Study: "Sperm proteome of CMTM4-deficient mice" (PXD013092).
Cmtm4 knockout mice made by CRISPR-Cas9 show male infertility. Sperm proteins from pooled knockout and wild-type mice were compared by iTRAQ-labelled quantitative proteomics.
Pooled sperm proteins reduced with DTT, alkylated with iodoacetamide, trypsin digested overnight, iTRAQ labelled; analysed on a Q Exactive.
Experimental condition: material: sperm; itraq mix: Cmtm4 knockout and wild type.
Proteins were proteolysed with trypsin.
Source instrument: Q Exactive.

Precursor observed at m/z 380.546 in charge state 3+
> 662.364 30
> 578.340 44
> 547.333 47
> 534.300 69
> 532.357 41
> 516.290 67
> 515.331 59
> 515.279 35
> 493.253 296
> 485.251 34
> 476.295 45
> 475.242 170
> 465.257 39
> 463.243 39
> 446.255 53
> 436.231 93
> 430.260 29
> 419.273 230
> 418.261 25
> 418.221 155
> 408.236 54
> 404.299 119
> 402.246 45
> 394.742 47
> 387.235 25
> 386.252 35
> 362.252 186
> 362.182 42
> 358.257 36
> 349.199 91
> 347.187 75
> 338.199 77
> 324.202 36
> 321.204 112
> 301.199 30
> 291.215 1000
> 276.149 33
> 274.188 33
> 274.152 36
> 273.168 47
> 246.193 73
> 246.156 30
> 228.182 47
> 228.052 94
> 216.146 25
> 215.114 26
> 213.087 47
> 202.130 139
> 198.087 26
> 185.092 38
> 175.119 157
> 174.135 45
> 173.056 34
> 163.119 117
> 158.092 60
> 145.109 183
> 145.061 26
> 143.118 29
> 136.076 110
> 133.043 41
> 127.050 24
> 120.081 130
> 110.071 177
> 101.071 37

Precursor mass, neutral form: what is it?
1138.616 Da, which is the difference m/z − 1.00728 multiplied by 3.

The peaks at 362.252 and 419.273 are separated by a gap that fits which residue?
The match is glycine (G): gap 57.021, residue mass 57.021.

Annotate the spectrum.
y1 +K[+144.1021] 291.215, y2 +A 362.252, y3 +G 419.273, y4 +D 534.300, b1 +[+144.1021]-G 202.130, b2 +F 349.199, b3 +S 436.231, b4 +G 493.253, y1-NH3 274.188, y3-NH3 402.246, y4-H2O 516.290, b3-H2O 418.221, b4-H2O 475.242, a1 174.135, a2 321.204, a3 408.236, a4 465.257, int. SG-H2O 127.050, int. SG 145.061, int. DG 173.056, imm F 120.081, whole tag 145.109

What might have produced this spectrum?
{"[+144.1021]-GFSGLDGAK[+144.1021]": "very strong"}

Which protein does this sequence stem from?
Collagen alpha-1(I) chain (Col1a1, P11087), residues 258 to 266.

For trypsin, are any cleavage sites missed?
No site was missed.

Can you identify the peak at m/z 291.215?
At m/z 291.215 the ion is y1, which denotes the last residue (K), charge 1+.

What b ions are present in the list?
b1, b2, b3 and b4.